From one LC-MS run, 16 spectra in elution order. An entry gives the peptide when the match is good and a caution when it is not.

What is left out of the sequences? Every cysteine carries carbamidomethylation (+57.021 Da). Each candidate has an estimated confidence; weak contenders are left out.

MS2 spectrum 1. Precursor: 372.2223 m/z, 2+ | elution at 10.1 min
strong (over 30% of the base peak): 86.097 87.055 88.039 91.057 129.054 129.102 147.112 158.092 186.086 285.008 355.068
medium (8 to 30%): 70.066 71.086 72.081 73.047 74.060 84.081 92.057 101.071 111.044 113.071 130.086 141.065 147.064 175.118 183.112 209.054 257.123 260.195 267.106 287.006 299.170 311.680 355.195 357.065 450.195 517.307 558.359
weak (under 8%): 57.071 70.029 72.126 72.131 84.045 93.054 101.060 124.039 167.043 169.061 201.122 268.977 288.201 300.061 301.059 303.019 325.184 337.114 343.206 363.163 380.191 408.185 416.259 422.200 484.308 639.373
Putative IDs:
1. NAGQLIK	0.90
Fragment matches: y1 147.11, a2 158.09, imm L/I 86.10, b2 186.09, a1 87.06, y1-H2O 129.10, y1-NH3 130.09, y2 260.20, imm K-NH3 84.08, internal GQL 299.17, y5 558.36, internal AGQ 257.12, imm Q 101.07, imm Q-NH3 84.05, b2-NH3 169.06, y4-NH3 484.31

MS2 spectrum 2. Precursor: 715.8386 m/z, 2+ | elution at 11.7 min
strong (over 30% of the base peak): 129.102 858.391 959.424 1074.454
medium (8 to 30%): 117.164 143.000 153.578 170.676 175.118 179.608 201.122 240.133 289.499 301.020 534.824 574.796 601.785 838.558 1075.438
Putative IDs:
1. VEKDTPEQEAER	0.90
Fragment matches: y7 858.39, y9 1074.45, y10^2 601.79, y1 175.12, a2 201.12

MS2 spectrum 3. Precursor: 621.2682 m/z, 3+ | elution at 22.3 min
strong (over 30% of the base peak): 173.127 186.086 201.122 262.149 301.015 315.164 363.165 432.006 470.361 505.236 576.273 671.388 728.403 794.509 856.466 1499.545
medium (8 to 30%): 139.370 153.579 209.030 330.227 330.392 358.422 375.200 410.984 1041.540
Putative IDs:
1. QSEEMAHSEGTVAGADSR	0.60
Fragment matches: y2 262.15, y6 576.27, y5 505.24

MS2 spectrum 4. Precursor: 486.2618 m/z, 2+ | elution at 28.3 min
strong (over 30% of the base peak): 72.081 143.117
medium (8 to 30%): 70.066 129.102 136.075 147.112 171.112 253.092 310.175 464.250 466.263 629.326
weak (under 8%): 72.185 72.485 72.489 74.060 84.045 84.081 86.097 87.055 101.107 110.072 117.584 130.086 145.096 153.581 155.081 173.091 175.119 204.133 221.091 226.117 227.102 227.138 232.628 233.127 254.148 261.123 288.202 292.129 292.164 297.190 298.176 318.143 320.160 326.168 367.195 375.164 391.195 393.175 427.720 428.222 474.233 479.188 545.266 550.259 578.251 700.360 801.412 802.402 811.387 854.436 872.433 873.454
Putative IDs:
1. VATAYGVYK	0.99
Fragment matches: imm V 72.08, a2 143.12, b2 171.11, y2 310.18, imm Y 136.08, y4 466.26, y1 147.11, y1-H2O 129.10, y5 629.33, y7 801.41, internal AT-CO 145.10, imm K-NH3 84.08, internal YGV 320.16, internal TAYG 393.18, imm T 74.06, y6 700.36, internal AT-H2O 155.08, y1-NH3 130.09, internal AT 173.09, y2-H2O 292.16, internal YG 221.09, b6-H2O 545.27, internal AYG 292.13, internal AYGV 391.20, b3-H2O 254.15, y8-H2O^2 isotope 428.22, y8-H2O^2 427.72, y8-H2O 854.44, imm K 101.11

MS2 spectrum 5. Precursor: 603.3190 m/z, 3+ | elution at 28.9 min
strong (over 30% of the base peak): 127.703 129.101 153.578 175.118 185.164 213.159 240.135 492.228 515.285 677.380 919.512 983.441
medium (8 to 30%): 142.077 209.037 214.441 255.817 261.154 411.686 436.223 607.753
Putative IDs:
1. IVLIEKEPACGAHASGR	0.60
Fragment matches: b2 213.16, a2 185.16, y10 983.44, y1 175.12, y10^2 492.23

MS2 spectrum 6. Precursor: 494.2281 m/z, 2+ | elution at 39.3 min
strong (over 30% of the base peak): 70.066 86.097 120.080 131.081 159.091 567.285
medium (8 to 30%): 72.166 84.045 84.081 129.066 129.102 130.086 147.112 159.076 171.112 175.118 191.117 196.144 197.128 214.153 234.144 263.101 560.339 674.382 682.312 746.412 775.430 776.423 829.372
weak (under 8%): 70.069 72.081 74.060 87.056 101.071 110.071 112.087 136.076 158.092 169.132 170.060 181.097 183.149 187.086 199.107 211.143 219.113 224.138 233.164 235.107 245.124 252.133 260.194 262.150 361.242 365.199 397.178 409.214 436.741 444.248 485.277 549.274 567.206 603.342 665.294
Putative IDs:
1. SAFDGTFSR	0.99
Fragment matches: imm F 120.08, a2 131.08, y5 567.29, b2 159.08, y6 682.31, y1 175.12, y7 829.37, imm T 74.06, y1-NH3 158.09, y3 409.21, imm R-NH3 112.09, y5-H2O 549.27, y6-NH3 665.29, y2 262.15, y2-NH3 245.12

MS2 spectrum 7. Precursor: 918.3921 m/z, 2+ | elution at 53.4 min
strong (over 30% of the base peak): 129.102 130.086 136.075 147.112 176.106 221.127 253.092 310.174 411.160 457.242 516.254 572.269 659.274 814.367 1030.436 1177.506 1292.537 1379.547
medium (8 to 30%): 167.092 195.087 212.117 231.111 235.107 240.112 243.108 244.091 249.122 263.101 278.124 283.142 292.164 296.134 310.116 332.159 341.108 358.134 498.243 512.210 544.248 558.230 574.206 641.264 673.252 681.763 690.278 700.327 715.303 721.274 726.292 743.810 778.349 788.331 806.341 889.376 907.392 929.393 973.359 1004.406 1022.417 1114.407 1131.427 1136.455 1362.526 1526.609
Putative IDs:
1. FTTGHDFTDNQDFYK	0.99
Fragment matches: y2 310.17, imm Y 136.08, y1 147.11, y1-H2O 129.10, y3 457.24, y1-NH3 130.09, y10 1292.54, b6 659.27, a2 221.13, internal HD 253.09, a5 516.25, y9 1177.51, y6 814.37, y8 1030.44, b12 1379.55, y4 572.27, internal TGHD 411.16, b2-H2O 231.11, b9 1022.42, y11^2 715.30, internal GH 195.09, b2 249.12, b5 544.25, internal TGH 296.13, b7 806.34, y7 929.39, b6-H2O 641.26, internal GH-CO 167.09, internal DNQ 358.13, internal QD 244.09, y2-H2O 292.16, b10 1136.46, b8 907.39, b12-NH3 1362.53, internal DF-CO 235.11, b12-NH3^2 681.76, b13 1526.61, y12^2 743.81, b12^2 690.28, internal DF 263.10, b9-H2O 1004.41, b8-H2O 889.38, internal NQ 243.11, y5 700.33, a7 778.35, b3-H2O 332.16, internal TGH-H2O 278.12, b7-H2O 788.33

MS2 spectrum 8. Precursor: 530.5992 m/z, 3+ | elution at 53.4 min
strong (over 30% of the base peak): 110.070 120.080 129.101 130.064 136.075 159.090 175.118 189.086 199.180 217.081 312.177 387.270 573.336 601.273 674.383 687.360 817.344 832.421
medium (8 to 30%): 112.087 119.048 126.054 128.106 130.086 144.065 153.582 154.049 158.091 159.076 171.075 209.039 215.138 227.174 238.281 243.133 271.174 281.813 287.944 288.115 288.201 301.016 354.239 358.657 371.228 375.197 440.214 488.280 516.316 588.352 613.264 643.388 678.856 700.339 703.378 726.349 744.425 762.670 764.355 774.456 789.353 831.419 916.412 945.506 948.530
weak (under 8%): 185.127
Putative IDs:
1. SEWREEVTGEVLR	0.99
Fragment matches: y6 674.38, y1 175.12, y5 573.34, y11^2 687.36, a2 189.09, b6 817.34, b2 217.08, y3 387.27, imm W 159.09, internal EWRE 601.27, y2 288.20, a6 789.35, b7 916.41, internal TG 159.08, imm R-NH3 112.09, y1-NH3 158.09, y4 516.32, y2-NH3 271.17, internal TGE 288.12

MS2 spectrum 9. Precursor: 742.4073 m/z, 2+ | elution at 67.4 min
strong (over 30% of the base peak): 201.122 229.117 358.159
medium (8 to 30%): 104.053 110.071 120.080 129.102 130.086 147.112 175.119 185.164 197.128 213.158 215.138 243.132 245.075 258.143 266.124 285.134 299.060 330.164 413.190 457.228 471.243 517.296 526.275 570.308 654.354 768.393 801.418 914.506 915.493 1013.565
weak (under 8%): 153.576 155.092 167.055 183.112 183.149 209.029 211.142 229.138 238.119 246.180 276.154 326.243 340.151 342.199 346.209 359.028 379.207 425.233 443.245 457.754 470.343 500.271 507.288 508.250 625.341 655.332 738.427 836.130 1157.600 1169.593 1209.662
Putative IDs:
1. IDEIVIFHQLEK	0.99
Fragment matches: b3 358.16, b2 229.12, a2 201.12, internal IV-CO 185.16, y7 914.51, internal DE 245.08, y6 801.42, imm H 110.07, y1-H2O 129.10, y1 147.11, internal IV 213.16, imm F 120.08, y8 1013.57, y1-NH3 130.09, internal DEIV 457.23, y5 654.35, internal HQ 266.12, internal IFHQ 526.28, y4 517.30, b4 471.24, internal FH 285.13, y2-H2O 258.14, internal FHQ 413.19, b5 570.31, internal EI-CO 215.14, a3 330.16, internal EI 243.13, y4-NH3 500.27, b3-H2O 340.15, internal HQLE 508.25, internal EIV 342.20, internal HQL 379.21, y8^2 507.29, y7^2 457.75, a4 443.25, y2 276.15, internal IVI 326.24

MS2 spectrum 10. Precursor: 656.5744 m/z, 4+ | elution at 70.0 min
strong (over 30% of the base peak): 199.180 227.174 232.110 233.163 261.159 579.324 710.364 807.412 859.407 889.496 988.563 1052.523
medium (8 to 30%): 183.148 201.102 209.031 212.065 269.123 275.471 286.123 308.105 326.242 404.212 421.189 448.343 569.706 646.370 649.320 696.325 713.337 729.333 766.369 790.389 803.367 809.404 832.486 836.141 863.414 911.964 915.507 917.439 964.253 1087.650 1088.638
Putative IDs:
1. IFCVSGHVTRPGNYEVPMGVTFR	0.90
Fragment matches: a2 233.16, y7 807.41, y6 710.36, y5 579.32, b2 261.16, y19^2 1052.52, b15^2 859.41, y7-NH3 790.39, y16^2 911.96, y7^2 404.21, b3 421.19, internal PGN 269.12, internal PMG 286.12

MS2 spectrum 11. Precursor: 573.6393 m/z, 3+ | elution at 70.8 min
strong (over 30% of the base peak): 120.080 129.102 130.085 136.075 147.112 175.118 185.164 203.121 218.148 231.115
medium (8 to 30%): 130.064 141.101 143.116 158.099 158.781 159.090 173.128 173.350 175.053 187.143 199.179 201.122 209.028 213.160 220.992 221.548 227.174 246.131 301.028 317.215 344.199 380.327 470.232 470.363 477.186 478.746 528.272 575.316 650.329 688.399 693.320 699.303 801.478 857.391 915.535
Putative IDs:
1. KYDLALHDVFEAVAK	0.90
Fragment matches: y1-H2O 129.10, imm F 120.08, imm Y 136.08, y1 147.11, y1-NH3 130.09, y2 218.15, b8-NH3^2 470.23, y2-NH3 201.12, b8^2 478.75, y3 317.22, b9^2 528.27

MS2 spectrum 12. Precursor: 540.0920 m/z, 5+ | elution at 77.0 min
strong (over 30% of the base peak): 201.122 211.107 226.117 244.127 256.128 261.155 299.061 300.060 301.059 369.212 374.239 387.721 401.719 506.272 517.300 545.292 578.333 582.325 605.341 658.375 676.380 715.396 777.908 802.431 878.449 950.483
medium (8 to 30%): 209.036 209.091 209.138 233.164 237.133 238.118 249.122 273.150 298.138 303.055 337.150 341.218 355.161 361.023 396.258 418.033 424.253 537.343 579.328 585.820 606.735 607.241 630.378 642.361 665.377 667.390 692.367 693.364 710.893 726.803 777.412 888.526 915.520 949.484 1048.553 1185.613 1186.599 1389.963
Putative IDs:
1. EVSGIPRPGHIPSAIHVAWNGFLNK	0.90
Fragment matches: a2 201.12, internal PRPGH 545.29, y2 261.16, y3 374.24, internal PSAIH 506.27, internal PSAIHV 605.34, y7 878.45, y14^2 isotope 777.91, b2-H2O 211.11, internal IPSA 369.21, internal PRPGHI 658.38, y5 578.33, internal PSA 256.13, y2-NH3 244.13, y9 1048.55, y10 1185.61, y8 949.48, y14^2 777.41, internal PSA-H2O 238.12, b3-H2O 298.14, y6 692.37, b4-H2O 355.16

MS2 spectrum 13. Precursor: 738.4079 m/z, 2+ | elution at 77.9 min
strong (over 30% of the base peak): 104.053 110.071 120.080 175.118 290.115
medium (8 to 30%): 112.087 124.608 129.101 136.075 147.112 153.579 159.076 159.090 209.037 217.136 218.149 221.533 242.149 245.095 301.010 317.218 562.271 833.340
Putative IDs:
1. TGMLSSAAVVELVAK	0.90
Fragment matches: imm M 104.05, b3 290.12, b2 159.08, y1 147.11, y2 218.15, y1-H2O 129.10, y3 317.22, internal AAV 242.15

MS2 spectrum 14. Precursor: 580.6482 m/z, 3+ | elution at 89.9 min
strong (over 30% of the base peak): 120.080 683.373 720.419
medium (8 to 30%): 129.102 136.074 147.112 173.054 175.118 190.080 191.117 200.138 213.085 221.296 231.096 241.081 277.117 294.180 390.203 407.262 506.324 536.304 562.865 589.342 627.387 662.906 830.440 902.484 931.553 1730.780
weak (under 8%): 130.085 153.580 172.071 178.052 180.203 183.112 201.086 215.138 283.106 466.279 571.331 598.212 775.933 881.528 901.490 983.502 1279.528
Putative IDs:
1. DGQDAEIIAAIQALRR	0.90
Fragment matches: y13^2 720.42, y11^2 627.39, y1 175.12, y10^2 562.87, y9^2 506.32, y12^2 662.91, b2 173.05, y8-NH3 881.53, y14-NH3^2 775.93, b3-H2O 283.11, b6-H2O 598.21
Probably mixed in: EEAFFELFK/2 at m/z 580.29, with y1 147.11, y2 294.18, y3 407.26, y4 536.30, y5 683.37, y6 830.44

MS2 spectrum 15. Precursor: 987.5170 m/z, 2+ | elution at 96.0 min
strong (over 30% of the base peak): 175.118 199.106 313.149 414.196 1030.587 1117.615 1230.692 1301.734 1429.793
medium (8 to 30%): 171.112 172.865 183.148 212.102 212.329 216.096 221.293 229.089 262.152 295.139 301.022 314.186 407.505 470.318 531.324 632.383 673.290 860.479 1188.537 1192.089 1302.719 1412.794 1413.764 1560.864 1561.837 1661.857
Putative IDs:
1. TPNTMQALSGLVETGLVSR	0.99
Fragment matches: y11 1117.62, y12 1230.69, y13 1301.73, b2 199.11, b4 414.20, y14 1429.79, y1 175.12, b3 313.15, y10 1030.59, a2 171.11, b3-H2O 295.14, y8 860.48, y16 1661.86, y5 531.32, b6 673.29, internal NT 216.10, internal PN 212.10, y2 262.15

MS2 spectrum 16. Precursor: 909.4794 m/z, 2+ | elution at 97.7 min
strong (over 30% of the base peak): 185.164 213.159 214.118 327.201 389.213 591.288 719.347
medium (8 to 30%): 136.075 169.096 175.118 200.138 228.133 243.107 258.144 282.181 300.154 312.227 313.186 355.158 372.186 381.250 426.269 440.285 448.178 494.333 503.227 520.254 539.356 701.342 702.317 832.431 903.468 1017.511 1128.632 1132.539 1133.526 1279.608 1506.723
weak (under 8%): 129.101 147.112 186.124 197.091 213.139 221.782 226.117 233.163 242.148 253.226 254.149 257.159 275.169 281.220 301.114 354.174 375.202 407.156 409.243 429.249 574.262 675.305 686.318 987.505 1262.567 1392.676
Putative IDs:
1. VLVNLFDNAIQAMNQK	0.99
Fragment matches: b2 213.16, a2 185.16, internal LVN 327.20, y5 591.29, internal VN 214.12, y6 719.35, y3 389.21, y10 1132.54, y4 520.25, y11 1279.61, y6-NH3 702.32, internal NL-CO 200.14, y7 832.43, internal NL 228.13, y3-NH3 372.19, y9 1017.51, y2-NH3 258.14, b3 312.23, internal LVNL 440.29, y8 903.47, y4-NH3 503.23, b4 426.27, b5 539.36, internal NQ 243.11, internal AIQ 313.19, internal FDNA 448.18, y13 1506.72, internal DNA 301.11, y12 1392.68, y1-H2O 129.10, y2-H2O 257.16, y2 275.17, internal IQ 242.15, internal VN-CO 186.12, y5-NH3 574.26, y1 147.11, b4-NH3 409.24, internal NLF 375.20, y11-NH3 1262.57

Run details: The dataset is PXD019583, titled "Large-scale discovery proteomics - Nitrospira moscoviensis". Sampled organism(s): Nitrospira moscoviensis. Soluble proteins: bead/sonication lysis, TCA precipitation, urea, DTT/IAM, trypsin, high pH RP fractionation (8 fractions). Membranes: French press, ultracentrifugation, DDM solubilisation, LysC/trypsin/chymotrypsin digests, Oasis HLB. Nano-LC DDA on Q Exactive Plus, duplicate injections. Digestion protease: trypsin.